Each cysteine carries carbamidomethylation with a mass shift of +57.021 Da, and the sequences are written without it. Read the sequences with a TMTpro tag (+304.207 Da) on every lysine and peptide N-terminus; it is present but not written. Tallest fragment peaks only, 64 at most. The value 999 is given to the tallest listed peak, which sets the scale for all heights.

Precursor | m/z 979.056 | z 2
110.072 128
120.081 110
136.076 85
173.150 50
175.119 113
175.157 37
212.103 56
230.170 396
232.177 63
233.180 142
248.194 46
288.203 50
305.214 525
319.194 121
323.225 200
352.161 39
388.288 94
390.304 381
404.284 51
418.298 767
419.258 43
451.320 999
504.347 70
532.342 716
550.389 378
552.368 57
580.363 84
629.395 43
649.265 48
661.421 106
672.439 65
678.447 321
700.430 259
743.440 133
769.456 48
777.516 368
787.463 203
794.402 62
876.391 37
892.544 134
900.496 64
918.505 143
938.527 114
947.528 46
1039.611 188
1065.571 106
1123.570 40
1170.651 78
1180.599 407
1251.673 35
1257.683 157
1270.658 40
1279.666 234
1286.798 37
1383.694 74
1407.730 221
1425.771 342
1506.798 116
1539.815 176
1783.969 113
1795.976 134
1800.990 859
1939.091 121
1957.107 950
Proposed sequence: INPASMFDVQVK [99%]
Formula: C76[13C]14H147N17[15N]4O24S; Calculated mass: 1956.1000 Da; Backbone bonds with an ion: 11 of 11; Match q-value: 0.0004; Protein: Alpha-1,4 glucan phosphorylase (PYGL, A0A9F2R5Y2); Protein positions: 558-569; Protein's organism: Python bivittatus; Measured neutral mass: 1956.097 Da; Stretches of unproven order: none
Interpreted peaks:
F immonium	120.081
internal-NP	212.103
whole tag	305.214
a1	390.304
b1	418.298
y1	451.320
a2	504.347
b2	532.342
y2	550.389
b3	629.395
internal-PASMFD	649.265
y3-NH3	661.421
a4	672.439
y3	678.447
b4	700.430
b5-H2O	769.456
y4	777.516
b5	787.463
y5	892.544
b6-H2O	900.496
b6	918.505
y6	1039.611
b7	1065.571
y7	1170.651
b8	1180.599
a9	1251.673
y8	1257.683
b9	1279.666
b10	1407.730
y10	1425.771
b11	1506.798
y11	1539.815
p	1957.107

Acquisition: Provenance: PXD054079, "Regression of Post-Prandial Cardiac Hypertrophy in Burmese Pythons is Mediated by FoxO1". Species sampled: Python bivittatus. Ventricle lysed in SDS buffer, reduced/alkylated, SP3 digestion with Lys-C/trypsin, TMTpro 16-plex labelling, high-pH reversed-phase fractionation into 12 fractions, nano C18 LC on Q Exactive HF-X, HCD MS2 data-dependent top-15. Recorded for this sample: material: heart ventricle tissue; mixed: pooled feeding timepoints (TMT multiplex). The enzyme used for digestion was trypsin. The instrument was Q Exactive HF-X. Fragment peaks have been charge-reduced to 1+ wherever their charge could be determined.